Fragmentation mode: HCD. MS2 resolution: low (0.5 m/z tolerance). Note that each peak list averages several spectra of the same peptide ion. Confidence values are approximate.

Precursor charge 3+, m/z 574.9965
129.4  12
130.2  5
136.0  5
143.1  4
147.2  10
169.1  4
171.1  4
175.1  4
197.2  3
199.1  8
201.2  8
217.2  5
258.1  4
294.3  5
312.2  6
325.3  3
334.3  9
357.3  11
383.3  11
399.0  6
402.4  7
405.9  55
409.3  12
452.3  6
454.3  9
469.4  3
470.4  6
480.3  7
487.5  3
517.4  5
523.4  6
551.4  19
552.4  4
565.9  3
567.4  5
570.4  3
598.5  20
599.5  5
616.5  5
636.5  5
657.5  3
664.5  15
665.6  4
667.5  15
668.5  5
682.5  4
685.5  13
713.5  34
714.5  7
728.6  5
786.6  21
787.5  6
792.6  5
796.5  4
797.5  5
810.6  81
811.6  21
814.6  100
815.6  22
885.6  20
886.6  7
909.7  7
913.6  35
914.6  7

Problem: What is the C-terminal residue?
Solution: K, that is, lysine.

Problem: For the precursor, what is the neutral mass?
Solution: 1721.968 Da, found by subtracting 1.00728 from the m/z and multiplying the difference by 3.

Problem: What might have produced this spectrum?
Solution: RLLSQSEVPPVDAAIK (99%)

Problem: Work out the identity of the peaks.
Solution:
* 814.6 = b7
* 810.6 = y8
* 405.9 = y8^2
* 913.6 = b8
* 713.5 = y7
* 815.6 = b7 isotope
* 786.6 = a7
* 811.6 = y8 isotope
* 598.5 = b5
* 885.6 = a8
* 667.5 = b6-18
* 685.5 = b6
* 357.3 = y7^2
* 383.3 = b3
* 147.2 = y1
* 334.3 = b6-18^2
* 402.4 = y4
* 714.5 = y7 isotope
* 909.7 = y9
* 914.6 = b8 isotope
* 452.3 = b4-18
* 470.4 = b4
* 517.4 = y5
* 616.5 = y6
* 797.5 = b7-17
* 796.5 = b7-18

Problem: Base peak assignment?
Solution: m/z 814.6 is due to b7, that is, the first 7 residues (RLLSQSE), charge 1+.

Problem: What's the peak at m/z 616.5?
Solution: At m/z 616.5 the ion is y6, which denotes the last 6 residues (VDAAIK), charge 1+.

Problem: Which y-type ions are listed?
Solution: y1, y4, y5, y6, y7, y8 and y9.

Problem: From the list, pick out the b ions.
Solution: b3, b4, b5, b6, b7 and b8.